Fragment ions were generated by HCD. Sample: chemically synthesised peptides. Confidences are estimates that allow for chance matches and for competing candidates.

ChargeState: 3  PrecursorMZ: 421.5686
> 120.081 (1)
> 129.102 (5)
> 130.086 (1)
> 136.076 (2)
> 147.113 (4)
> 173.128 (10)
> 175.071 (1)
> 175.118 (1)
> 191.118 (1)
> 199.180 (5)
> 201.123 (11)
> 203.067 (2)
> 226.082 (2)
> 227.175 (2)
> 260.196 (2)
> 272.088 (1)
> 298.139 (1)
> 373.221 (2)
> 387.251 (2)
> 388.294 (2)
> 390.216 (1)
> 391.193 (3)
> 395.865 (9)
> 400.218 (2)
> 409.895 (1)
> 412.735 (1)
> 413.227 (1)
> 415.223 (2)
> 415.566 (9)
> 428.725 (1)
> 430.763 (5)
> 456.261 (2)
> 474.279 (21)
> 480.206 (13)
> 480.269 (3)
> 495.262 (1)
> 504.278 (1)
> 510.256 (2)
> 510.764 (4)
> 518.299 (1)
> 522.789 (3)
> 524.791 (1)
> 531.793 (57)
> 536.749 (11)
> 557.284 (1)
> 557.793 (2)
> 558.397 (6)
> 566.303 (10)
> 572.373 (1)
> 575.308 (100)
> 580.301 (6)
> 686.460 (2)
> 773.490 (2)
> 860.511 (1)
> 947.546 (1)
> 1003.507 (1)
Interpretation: LSDSSSQGLKLK (prob. 0.99)
Modifications: none | Monoisotopic mass: 1261.6878 Da | Precursor error: -3.0 ppm | Explained intensity: 74% | Bonds covered: 10 of 11 | Neutral mass: 1261.684 Da | Residues the ladder does not order: G8-L9
Peak labels:
> 120.081 (1) unknown
> 129.102 (5) y1-H2O
> 130.086 (1) y1-NH3
> 136.076 (2) unknown
> 147.113 (4) y1
> 173.128 (10) a2
> 175.071 (1) internal SS
> 175.118 (1) unknown
> 191.118 (1) unknown
> 199.180 (5) unknown
> 201.123 (11) b2
> 203.067 (2) internal SD
> 226.082 (2) unknown
> 227.175 (2) unknown
> 260.196 (2) y2
> 272.088 (1) unknown
> 298.139 (1) b3-H2O
> 373.221 (2) unknown
> 387.251 (2) y7++
> 388.294 (2) y3
> 390.216 (1) unknown
> 391.193 (3) unknown
> 395.865 (9) unknown
> 400.218 (2) unknown
> 409.895 (1) unknown
> 412.735 (1) unknown
> 413.227 (1) unknown
> 415.223 (2) unknown
> 415.566 (9) precursor-H2O+++
> 428.725 (1) unknown
> 430.763 (5) y8++
> 456.261 (2) unknown
> 474.279 (21) y9++
> 480.206 (13) unknown
> 480.269 (3) unknown
> 495.262 (1) unknown
> 504.278 (1) unknown
> 510.256 (2) unknown
> 510.764 (4) unknown
> 518.299 (1) unknown
> 522.789 (3) y10-H2O++
> 524.791 (1) unknown
> 531.793 (57) y10++
> 536.749 (11) unknown
> 557.284 (1) unknown
> 557.793 (2) unknown
> 558.397 (6) y5
> 566.303 (10) y11-H2O++
> 572.373 (1) unknown
> 575.308 (100) y11++
> 580.301 (6) unknown
> 686.460 (2) y6
> 773.490 (2) y7
> 860.511 (1) y8
> 947.546 (1) y9
> 1003.507 (1) b10